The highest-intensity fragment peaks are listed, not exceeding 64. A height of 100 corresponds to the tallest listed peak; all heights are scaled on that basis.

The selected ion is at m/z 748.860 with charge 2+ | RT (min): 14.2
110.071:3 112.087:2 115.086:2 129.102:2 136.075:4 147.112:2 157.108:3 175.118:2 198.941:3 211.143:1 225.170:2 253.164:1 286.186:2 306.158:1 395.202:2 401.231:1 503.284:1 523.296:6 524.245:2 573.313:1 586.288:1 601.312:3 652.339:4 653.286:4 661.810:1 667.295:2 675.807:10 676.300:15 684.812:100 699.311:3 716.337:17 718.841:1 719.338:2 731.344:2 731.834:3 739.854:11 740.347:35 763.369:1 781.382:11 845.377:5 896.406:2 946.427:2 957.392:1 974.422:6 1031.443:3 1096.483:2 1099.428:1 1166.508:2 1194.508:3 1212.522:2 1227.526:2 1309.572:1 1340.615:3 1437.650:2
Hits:
* RLMAEDEEGYRK (high)
PTMs: none | Elemental formula: C62H101N19O22S | Explained intensity: 49% | Observed mass: 1495.705 Da | Order taken from the database: A4-E5
Fragment annotation:
ion	m/z
y1	147.112
y4	523.296
y5	652.339
y6	781.382
y7	896.406
y9	1096.483
y10	1227.526
y11	1340.615
b3	401.231
b5	601.312
b6	716.337
b7	845.377
b8	974.422
b9	1031.443
b10	1194.508
b11²⁺	675.807
y1-H2O	129.102
y2-NH3	286.186
y6-H2O	763.369
y11-H2O²⁺	661.810
b2-NH3	253.164
b6-NH3	699.311
b8-NH3	957.392
b11-NH3²⁺	667.295
a5	573.313
a8	946.427
a10	1166.508
p-H2O²⁺	739.854
p-NH3²⁺	740.347
Imm-R-NH3	112.087
Imm-Y	136.075

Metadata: Source organism: Homo sapiens. The digesting enzyme was trypsin. Spectra were acquired by HCD fragmentation.